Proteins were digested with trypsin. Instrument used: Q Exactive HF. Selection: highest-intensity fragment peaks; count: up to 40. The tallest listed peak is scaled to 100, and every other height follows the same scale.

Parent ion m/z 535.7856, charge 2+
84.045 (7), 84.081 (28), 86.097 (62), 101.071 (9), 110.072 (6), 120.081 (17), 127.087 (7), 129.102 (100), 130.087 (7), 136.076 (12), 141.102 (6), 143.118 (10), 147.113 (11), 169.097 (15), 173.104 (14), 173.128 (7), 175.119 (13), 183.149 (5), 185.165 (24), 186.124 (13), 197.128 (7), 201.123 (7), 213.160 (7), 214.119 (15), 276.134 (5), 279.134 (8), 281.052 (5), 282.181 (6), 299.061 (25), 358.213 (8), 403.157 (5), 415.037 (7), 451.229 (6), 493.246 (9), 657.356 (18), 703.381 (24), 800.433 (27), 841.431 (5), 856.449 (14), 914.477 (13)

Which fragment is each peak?
147.113 is y(1) +K | 493.246 is y(4) +SC[Carbamidomethyl]V | 703.381 is y(6) +PL | 800.433 is y(7) +P | 914.477 is y(9) +GG | 214.119 is b(2) +[Carbamidomethyl]-VG | 130.087 is y(1)-17 | 129.102 is a(1) | 186.124 is a(2) | 173.128 is internal-LS-28 | 201.123 is internal-LS | 84.081 is imm(K-17) | 86.097 is imm(L/I)

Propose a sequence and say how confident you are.
[Carbamidomethyl]-VGGPPLSC[Carbamidomethyl]VK - 85% / none of these - 15%

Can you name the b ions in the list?
b2.

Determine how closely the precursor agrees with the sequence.
The error is -2.2 ppm relative to the theoretical m/z of 535.7868.

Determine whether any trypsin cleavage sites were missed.
No missed cleavages.

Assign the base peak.
The peak at m/z 129.102 is a(1): the first residue (V), charge 1+, minus CO.